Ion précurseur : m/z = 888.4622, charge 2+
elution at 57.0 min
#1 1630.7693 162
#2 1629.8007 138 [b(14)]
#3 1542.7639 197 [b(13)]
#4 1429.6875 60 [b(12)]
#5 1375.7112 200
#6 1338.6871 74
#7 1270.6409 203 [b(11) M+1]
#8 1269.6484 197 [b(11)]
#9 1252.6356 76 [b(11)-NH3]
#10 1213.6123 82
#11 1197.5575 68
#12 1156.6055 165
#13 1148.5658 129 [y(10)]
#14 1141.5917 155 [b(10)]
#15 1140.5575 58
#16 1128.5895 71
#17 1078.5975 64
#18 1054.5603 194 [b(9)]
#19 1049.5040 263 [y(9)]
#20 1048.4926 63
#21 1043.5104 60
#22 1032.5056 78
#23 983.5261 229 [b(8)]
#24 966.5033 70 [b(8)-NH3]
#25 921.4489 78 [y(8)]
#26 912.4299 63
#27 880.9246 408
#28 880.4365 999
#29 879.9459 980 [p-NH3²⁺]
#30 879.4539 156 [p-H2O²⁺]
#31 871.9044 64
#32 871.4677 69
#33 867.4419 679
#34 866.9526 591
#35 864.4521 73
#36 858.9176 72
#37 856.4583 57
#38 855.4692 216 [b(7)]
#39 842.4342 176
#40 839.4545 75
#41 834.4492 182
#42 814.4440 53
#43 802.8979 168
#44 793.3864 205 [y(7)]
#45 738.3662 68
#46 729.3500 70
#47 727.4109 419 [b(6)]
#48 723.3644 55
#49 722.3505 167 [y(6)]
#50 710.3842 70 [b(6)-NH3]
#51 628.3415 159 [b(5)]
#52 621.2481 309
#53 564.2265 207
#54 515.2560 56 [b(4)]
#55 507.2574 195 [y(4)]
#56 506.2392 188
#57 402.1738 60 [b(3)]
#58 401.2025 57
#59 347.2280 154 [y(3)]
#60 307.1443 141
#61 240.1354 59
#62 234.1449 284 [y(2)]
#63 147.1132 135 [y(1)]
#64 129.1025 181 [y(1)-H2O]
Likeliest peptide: [Carbamyl]-SRDLLVQQASQC[Carbamidomethyl]LSK
P(correct): 99%
Formula: C72H126N24O26S; Theoretical neutral mass: 1774.8996 Da; Precursor mass error: +5.8 ppm; Matched intensity: 47%; Bonds covered: 12 of 14; Source protein: Heterogeneous nuclear ribonucleoprotein U-like protein 2 (HNRNPUL2, Q1KMD3); Order not fixed by the main ion series: S1-D3

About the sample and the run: The sample analysed here came from Homo sapiens. The sample: strain: U2OS; treatment: hydroxyurea; time: 24 h; extract: His10-SUMO-2 conjugate purification (denaturing). The digestion used trypsin. The technique used to fragment the peptides was HCD.